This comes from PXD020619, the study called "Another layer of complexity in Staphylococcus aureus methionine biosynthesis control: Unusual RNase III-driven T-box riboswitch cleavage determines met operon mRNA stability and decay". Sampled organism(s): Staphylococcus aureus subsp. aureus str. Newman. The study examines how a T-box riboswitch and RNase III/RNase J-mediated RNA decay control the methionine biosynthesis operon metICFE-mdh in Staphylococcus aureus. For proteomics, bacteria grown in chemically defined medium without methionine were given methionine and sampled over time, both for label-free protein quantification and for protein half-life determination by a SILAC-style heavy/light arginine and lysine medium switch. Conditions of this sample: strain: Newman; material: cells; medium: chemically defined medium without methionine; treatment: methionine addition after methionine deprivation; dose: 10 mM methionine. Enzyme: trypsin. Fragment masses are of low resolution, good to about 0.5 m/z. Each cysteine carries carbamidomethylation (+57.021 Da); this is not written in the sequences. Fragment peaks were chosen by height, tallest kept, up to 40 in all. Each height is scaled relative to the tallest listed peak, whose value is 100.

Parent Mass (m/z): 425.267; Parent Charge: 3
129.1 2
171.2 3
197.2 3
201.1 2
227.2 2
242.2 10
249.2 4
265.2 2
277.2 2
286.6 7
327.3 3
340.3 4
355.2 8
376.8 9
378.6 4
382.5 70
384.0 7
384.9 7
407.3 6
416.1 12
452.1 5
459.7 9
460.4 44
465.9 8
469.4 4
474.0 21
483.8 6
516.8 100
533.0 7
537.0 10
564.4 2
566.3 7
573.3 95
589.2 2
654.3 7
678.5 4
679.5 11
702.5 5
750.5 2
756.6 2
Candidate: GAIIYAISPK(+8.01)PK(+8.01)
ID confidence: high, 99%
PTMs: a heavy SILAC label on K10 and a heavy SILAC label on K12
Formula: C48[13C]12H100N10[15N]4O15
Matched intensity: 67%
From protein: Uncharacterized protein (NWMN_0347, A0A0H3K6W6)
Neutral mass: 1272.779 Da
Order not shown by the fragments: G1-A2, S8-K12
Matched peaks: 756.6 is y7; 460.4 is y8++; 516.8 is y9++; 573.3 is y10++; 382.5 is y10+++; 129.1 is b2; 242.2 is b3; 355.2 is b4; 589.2 is b6; 702.5 is b7; 376.8 is y10-H2O+++